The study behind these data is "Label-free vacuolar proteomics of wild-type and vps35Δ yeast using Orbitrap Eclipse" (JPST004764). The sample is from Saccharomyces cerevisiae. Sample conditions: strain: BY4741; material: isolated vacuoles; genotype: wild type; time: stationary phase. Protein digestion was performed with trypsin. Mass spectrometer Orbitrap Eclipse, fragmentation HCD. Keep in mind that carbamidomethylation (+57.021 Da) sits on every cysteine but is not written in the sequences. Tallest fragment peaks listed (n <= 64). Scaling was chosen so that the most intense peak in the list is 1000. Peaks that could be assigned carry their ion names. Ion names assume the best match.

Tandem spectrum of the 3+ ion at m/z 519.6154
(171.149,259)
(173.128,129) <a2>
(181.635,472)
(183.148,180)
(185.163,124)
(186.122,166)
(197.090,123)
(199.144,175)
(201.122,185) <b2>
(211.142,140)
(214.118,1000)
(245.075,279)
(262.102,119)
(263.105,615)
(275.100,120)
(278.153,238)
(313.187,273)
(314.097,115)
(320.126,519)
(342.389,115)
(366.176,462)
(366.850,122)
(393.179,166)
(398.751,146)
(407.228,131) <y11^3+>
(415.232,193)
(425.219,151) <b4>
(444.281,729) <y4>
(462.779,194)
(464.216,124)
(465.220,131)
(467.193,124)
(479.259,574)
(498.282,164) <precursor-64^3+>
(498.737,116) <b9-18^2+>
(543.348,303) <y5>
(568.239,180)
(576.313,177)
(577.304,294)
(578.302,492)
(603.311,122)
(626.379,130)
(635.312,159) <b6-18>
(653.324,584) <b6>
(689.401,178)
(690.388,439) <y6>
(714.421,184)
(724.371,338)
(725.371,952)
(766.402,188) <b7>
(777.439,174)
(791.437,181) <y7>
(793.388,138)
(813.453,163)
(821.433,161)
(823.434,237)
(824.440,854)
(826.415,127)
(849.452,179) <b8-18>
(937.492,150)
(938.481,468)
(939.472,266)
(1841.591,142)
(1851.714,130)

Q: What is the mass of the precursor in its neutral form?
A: (m/z − 1.00728) × 3 = 1555.824 Da.

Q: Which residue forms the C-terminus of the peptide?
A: K, that is, lysine.

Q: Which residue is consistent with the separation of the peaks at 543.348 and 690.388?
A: The two peaks differ by 147.040; this matches methionine (M) with oxidation, residue mass 147.035.

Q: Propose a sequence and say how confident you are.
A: SLHSIDLTM(+15.99)VPSIK [0.99]